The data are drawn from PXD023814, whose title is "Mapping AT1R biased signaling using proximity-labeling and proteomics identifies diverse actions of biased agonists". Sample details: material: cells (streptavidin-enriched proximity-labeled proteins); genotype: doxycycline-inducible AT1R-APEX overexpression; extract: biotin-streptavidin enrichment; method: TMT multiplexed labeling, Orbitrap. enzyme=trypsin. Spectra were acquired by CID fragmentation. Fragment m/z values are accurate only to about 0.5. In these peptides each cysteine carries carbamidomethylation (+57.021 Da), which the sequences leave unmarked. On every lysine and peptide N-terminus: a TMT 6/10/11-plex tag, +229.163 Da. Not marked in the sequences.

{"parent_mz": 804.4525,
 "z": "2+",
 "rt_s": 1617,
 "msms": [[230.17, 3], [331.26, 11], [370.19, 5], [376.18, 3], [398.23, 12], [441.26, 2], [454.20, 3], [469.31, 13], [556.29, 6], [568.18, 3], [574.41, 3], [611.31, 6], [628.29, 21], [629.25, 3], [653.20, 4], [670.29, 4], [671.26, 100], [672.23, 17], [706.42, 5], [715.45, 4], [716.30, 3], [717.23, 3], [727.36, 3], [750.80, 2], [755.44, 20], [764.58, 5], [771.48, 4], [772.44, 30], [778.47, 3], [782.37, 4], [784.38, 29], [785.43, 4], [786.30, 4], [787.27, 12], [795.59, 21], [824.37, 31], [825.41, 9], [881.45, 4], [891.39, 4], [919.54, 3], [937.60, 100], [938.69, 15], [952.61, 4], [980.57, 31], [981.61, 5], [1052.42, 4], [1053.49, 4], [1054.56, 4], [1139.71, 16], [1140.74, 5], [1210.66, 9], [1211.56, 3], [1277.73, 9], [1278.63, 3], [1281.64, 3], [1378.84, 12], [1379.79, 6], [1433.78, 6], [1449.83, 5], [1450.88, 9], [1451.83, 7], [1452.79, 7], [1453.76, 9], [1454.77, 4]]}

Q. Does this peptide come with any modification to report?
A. No, there is none to report.

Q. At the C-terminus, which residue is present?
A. R, that is, arginine.

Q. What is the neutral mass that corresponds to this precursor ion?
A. Neutral mass = 2 × (m/z − 1.00728) = 1606.890 Da.

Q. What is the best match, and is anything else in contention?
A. PAASDLPVPAEGVR [high]

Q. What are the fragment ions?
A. 331.26 -> y3 | 370.19 -> a2 | 398.23 -> b2 | 441.26 -> a3 | 469.31 -> b3 | 556.29 -> b4 | 611.31 -> y6-NH3 | 628.29 -> y6 | 629.25 -> y6 isotope | 671.26 -> b5 | 672.23 -> b5 isotope | 727.36 -> y7 | 784.38 -> b6 | 785.43 -> b6 isotope | 795.59 -> parent-H2O^2+ | 824.37 -> y8 | 825.41 -> y8 isotope | 881.45 -> b7 | 919.54 -> y9-H2O | 937.60 -> y9 | 938.69 -> y9 isotope | 952.61 -> a8 | 980.57 -> b8 | 981.61 -> b8 isotope | 1139.71 -> y11 | 1140.74 -> y11 isotope | 1210.66 -> y12 | 1211.56 -> y12 isotope | 1277.73 -> b11 | 1278.63 -> b11 isotope | 1281.64 -> y13 | 1433.78 -> b13

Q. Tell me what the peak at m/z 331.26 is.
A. Peak m/z 331.26 -> y3: the last 3 residues (GVR), charge 1+.